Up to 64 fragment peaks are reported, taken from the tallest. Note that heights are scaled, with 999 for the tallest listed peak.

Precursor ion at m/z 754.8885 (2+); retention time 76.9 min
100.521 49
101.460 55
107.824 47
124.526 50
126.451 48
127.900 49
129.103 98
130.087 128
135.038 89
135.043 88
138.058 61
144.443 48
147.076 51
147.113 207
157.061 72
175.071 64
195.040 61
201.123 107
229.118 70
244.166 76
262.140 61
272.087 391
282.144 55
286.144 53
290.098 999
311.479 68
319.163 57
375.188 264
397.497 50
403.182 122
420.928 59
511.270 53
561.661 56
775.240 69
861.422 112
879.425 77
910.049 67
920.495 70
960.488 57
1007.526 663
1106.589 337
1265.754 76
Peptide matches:
  SSDLVSANRLFGDK 0.99
PTMs: none; Calculated monoisotopic mass: 1507.7631 Da; Mass error: -0.4 ppm; Explained intensity: 71%; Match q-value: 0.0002; Species: Mus musculus
Ions assigned:
100.521 49 ?
101.460 55 ?
107.824 47 ?
124.526 50 ?
126.451 48 ?
127.900 49 ?
129.103 98 y1-H2O
130.087 128 y1-NH3
135.038 89 ?
135.043 88 ?
138.058 61 ?
144.443 48 ?
147.076 51 a2
147.113 207 y1
157.061 72 b2-H2O
175.071 64 b2
195.040 61 ?
201.123 107 internal DL-CO
229.118 70 internal DL
244.166 76 ?
262.140 61 y2
272.087 391 b3-H2O
282.144 55 ?
286.144 53 ?
290.098 999 b3
311.479 68 ?
319.163 57 y3
375.188 264 a4
397.497 50 ?
403.182 122 b4
420.928 59 ?
511.270 53 ?
561.661 56 ?
775.240 69 ?
861.422 112 ?
879.425 77 ?
910.049 67 ?
920.495 70 y8
960.488 57 ?
1007.526 663 y9
1106.589 337 y10
1265.754 76 ?

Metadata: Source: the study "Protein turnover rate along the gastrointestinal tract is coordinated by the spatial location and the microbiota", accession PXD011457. Source species: Mus musculus. Sample conditions: fraction: SAX fraction pH 11. Enzymatic digestion was performed using trypsin. Ions fragmented via HCD.